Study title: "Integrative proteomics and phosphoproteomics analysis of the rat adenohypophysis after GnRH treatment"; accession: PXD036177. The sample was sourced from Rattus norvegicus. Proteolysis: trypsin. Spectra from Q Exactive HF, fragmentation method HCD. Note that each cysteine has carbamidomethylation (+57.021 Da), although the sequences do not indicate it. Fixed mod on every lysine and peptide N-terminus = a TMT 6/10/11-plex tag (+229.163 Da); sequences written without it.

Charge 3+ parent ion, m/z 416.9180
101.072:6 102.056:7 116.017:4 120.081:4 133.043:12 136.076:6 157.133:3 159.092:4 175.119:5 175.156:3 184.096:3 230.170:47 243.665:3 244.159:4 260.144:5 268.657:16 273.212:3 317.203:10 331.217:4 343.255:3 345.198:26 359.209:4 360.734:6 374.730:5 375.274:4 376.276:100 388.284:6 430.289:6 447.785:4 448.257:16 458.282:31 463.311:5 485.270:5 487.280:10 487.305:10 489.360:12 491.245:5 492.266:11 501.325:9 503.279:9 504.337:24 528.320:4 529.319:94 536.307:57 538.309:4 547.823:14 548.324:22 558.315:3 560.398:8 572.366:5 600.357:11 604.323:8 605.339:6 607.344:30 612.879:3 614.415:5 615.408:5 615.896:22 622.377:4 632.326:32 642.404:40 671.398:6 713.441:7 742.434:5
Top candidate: DLALACK
Confidence: firm
Could also be: none in contention
Mods: only the fixed ones | Formula: C49[13C]8H99N11[15N]2O15S | Monoisotopic mass: 1247.7313 Da | Error: +0.7 ppm | Share of listed intensity explained: 58% | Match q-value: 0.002 | Neutral mass: 1247.732 Da | Residues whose order the peaks leave open: none
Fragment matches: [(133.043, "imm C(cam)"), (230.170, "cleaved tag"), (260.144, "y2-NH3(2+)"), (268.657, "y2(2+)"), (317.203, "a1"), (345.198, "b1"), (376.276, "y1"), (430.289, "a2"), (458.282, "b2"), (501.325, "a3"), (529.319, "b3"), (536.307, "y2"), (607.344, "y3"), (642.404, "b4"), (713.441, "b5")]